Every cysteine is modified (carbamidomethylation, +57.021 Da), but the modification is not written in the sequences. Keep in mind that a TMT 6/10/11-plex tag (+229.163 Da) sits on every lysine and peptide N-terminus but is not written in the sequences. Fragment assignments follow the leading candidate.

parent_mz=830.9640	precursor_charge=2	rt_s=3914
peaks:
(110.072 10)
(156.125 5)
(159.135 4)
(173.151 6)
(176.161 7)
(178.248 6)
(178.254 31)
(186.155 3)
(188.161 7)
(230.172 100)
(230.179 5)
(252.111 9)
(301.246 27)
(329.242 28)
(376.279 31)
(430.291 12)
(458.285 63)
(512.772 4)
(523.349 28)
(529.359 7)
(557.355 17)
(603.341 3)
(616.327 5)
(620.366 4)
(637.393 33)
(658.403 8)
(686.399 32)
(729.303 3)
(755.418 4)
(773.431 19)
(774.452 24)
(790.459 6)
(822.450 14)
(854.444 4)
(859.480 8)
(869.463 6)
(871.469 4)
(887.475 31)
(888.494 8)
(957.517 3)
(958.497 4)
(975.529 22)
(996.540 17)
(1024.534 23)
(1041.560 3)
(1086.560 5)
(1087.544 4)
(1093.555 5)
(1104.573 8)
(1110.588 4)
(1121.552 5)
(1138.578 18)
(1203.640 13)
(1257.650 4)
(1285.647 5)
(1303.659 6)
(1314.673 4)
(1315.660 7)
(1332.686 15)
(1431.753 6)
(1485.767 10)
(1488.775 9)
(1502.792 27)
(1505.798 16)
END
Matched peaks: H immonium at 110.072; intact tag at 230.172; internal NH at 252.111; a1 at 301.246; b1 at 329.242; y1 at 376.279; a2 at 430.291; b2 at 458.285; b7(2+) at 512.772; y2 at 523.349; a3 at 529.359; b3 at 557.355; y3-NH3 at 620.366; y3 at 637.393; a4 at 658.403; b4 at 686.399; b5-H2O at 755.418; b5 at 773.431; y4 at 774.452; precursor-NH3(2+) at 822.450; a6 at 859.480; b6-H2O at 869.463; y5-NH3 at 871.469; b6 at 887.475; y5 at 888.494; y6-H2O at 957.517; y6-NH3 at 958.497; y6 at 975.529; a7 at 996.540; b7 at 1024.534; y7-H2O at 1086.560; y7-NH3 at 1087.544; y7 at 1104.573; a8 at 1110.588; b8-NH3 at 1121.552; b8 at 1138.578; y8 at 1203.640; a9 at 1257.650; b9 at 1285.647; y9-H2O at 1314.673; y9-NH3 at 1315.660; y9 at 1332.686
Top hit: VEVESNHNFK 99%
Elemental formula: C68[13C]8H119N17[15N]2O22
Theoretical neutral mass: 1659.8986 Da
Mass error: +8.9 ppm
Intensity explained: 80%
Bond coverage: 9 of 9
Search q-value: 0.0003
Source protein: AAA ATPase (Dhaf_0648, B8FVS7)
Protein positions: 306-315
Protein's organism: Desulfitobacterium hafniense
Residues whose order the peaks leave open: none

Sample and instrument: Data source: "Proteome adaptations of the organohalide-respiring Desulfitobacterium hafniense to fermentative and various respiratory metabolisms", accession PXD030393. The biological material was derived from Desulfitobacterium hafniense DCB-2. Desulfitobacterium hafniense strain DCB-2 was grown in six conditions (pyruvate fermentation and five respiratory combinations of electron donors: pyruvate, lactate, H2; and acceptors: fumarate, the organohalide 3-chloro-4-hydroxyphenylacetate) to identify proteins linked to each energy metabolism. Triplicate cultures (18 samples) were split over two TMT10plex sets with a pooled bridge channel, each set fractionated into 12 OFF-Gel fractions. Recorded for this sample: strain: DCB-2; material: cells; extract: OFF-Gel peptide fraction; fraction: 05. Digested with trypsin. Tandem mass spectra were obtained on Orbitrap Fusion Lumos by means of HCD fragmentation.